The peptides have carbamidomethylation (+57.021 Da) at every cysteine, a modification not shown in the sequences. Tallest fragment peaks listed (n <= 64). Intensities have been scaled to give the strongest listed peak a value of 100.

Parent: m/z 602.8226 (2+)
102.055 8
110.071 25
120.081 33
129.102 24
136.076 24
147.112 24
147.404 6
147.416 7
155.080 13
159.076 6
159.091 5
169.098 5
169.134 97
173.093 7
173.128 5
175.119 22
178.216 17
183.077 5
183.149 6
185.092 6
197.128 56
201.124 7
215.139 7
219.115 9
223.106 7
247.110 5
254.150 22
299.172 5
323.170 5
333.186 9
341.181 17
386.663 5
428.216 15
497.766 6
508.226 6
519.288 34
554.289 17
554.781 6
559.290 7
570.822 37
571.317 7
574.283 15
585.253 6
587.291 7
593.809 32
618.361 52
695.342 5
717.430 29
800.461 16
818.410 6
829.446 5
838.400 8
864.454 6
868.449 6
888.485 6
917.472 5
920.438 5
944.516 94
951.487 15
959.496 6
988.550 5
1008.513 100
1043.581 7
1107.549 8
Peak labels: 159.076 is internal SA, 169.134 is a2+, 175.119 is y1+, 197.128 is b2+, 219.115 is internal M(+15.99)V-CO, 247.110 is internal M(+15.99)V, 254.150 is b3+, 323.170 is b4-H2O+, 333.186 is y3+, 341.181 is b4+, 519.288 is y5+, 554.289 is y11++, 554.781 is y11++ iso1, 559.290 is a6+, 570.822 is p-CH4SO++, 571.317 is p-CH4SO++ iso1, 587.291 is b6+, 593.809 is p-H2O++, 618.361 is y6+, 717.430 is y7+, 800.461 is y8-CH4SO+, 864.454 is y8+, 944.516 is y10-CH4SO+, 951.487 is y9+, 959.496 is b10+, 1008.513 is y10+, 1043.581 is y11-CH4SO+, 1107.549 is y11+
Peptide: PVGSM(+15.99)VVSVSAR
Chance of being right: 99%
Alternative assignments: none found
Modified residues: oxidation on M5; Elemental formula: C50H89N15O17S; Theoretical neutral mass: 1203.6282 Da; Error: +2.1 ppm; Explained intensity: 68%; Measured neutral mass: 1203.631 Da; Peptide ends: one end was not made by the enzyme; Order taken from the database: S8-V9

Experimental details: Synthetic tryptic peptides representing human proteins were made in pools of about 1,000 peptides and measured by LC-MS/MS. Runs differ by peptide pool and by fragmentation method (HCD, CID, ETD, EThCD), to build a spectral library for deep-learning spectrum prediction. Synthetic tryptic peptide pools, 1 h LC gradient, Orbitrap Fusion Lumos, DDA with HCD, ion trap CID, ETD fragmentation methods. Experimental condition: run type: standard; material: synthetic tryptic peptide pool. Tandem mass spectra were obtained by HCD. Material: synthetic peptides.